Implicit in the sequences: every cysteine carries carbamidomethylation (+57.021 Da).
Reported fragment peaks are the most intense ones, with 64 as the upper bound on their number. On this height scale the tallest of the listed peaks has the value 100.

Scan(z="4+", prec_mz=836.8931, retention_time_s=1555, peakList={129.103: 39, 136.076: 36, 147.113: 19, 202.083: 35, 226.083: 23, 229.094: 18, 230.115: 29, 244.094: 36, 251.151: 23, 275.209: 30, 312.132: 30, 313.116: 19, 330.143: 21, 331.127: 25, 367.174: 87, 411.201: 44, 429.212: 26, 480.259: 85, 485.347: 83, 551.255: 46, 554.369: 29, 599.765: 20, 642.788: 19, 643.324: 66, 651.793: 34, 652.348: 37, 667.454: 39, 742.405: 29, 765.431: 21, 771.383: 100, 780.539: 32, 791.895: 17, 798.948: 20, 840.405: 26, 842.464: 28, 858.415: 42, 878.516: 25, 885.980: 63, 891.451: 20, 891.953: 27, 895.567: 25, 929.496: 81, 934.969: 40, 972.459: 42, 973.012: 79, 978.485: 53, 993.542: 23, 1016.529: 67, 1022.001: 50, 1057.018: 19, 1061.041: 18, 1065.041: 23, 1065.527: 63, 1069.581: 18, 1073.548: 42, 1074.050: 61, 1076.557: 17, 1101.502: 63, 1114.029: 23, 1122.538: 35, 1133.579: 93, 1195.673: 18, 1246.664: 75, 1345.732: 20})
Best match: TQHLYQSNENSSSSSICKDNADLLS[Phospho]PLKK - 0.99
Molecular formula: C136H223N40O54PS; Calculated mass: 3343.5392 Da; Precursor error: +1.2 ppm; Intensity explained: 83%; Protein's organism: Homo sapiens; Observed mass: 3343.543 Da; Order taken from the database: T1-Q2, N10-S11, S15-A21, P26-L27
Ion assignments: y1-H2O at 129.103; Imm-Y at 136.076; y1 at 147.113; int SN at 202.083; int NE-H2O at 226.083; b2 at 230.115; int NE at 244.094; int HL at 251.151; y2 at 275.209; int QSN-H2O at 312.132; int SNE-H2O at 313.116; int QSN at 330.143; int SNE at 331.127; b3 at 367.174; int KDNA at 429.212; b4 at 480.259; y4 at 485.347; b9++ at 551.255; y5-H3PO4 at 554.369; b10-NH3++ at 599.765; b11-H2O++ at 642.788; b5 at 643.324; b11++ at 651.793; y5 at 652.348; y6-H3PO4 at 667.454; y13-H3PO4++ at 742.405; y6 at 765.431; b6 at 771.383; y7-H3PO4 at 780.539; y14-H3PO4++ at 798.948; b7-H2O at 840.405; y15-H3PO4++ at 842.464; b7 at 858.415; y7 at 878.516; y16-H3PO4++ at 885.980; y15++ at 891.451; y15++ isotope at 891.953; y8-H3PO4 at 895.567; y17-H3PO4++ at 929.496; y16++ at 934.969; b8 at 972.459; y18-H3PO4++ at 973.012; y17++ at 978.485; y8 at 993.542; y19-H3PO4++ at 1016.529; y18++ at 1022.001; y20-H3PO4++ at 1073.548; y20-H3PO4++ isotope at 1074.050; b9 at 1101.502; y20-NH3++ at 1114.029; y20++ at 1122.538; y11-H3PO4 at 1195.673

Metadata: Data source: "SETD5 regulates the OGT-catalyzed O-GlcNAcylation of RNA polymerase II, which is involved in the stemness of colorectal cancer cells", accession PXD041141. Organism(s): Homo sapiens. Experimental condition: material: cells; genotype: overexpression of Flag-tagged SETD5 and OGT; treatment: Thiamet-G (OGA inhibitor); extract: anti-FLAG immunoprecipitation, SETD5 gel band in-gel tryptic digest. The sample was digested using trypsin. Acquired on Orbitrap Fusion Lumos with HCD.